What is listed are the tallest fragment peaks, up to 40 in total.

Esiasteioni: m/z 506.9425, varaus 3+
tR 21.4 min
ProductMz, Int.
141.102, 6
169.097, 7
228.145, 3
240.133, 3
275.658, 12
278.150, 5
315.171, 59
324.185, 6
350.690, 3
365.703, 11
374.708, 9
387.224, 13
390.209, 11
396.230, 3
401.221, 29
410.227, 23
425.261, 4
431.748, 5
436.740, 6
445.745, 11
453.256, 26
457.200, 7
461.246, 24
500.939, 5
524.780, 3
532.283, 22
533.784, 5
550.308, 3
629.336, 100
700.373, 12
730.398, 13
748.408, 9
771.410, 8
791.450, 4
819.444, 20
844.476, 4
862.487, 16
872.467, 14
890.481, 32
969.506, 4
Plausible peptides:
- ARPGAPPTAAPAAGSAR 99%
Mods: none | Share of listed intensity explained: 90% | Bonds covered: 10 of 16 | Protein's organism: Rhodotorula toruloides | Observed mass: 1517.806 Da | Residues the ladder does not order: A1-R2, P3-A5, G14-R17
Assignments:
629.336 y7
315.171 y7++
890.481 b10
401.221 b9-H2O++
453.256 b5
461.246 y5
410.227 b9++
532.283 y6
819.444 b9
862.487 a10
730.398 b8-H2O
275.658 b6++
700.373 y8
445.745 b10++
365.703 b8-H2O++
390.209 y4
374.708 b8++
748.408 b8
771.410 y9
169.097 int(AP)
141.102 int(AP-CO)
324.185 b7++
533.784 y12++
500.939 precursor-H2O+++
791.450 a9
969.506 y11
425.261 a5
350.690 y8++
524.780 y12-H2O++
228.145 b2
240.133 int(AAP)
550.308 b6

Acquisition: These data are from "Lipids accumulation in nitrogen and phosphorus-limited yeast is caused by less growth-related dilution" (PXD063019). The study's record names Yarrowia lipolytica and Rhodotorula toruloides. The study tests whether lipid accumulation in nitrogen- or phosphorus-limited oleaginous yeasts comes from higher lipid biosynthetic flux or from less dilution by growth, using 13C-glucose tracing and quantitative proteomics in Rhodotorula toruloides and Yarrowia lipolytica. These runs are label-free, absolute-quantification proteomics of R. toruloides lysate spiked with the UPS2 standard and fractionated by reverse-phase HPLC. Sample details: strain: IFO0880; material: cells; method: label-free data-dependent acquisition, Orbitrap Fusion Lumos. Digestion of the proteins employed trypsin. Which fragmentation method? HCD.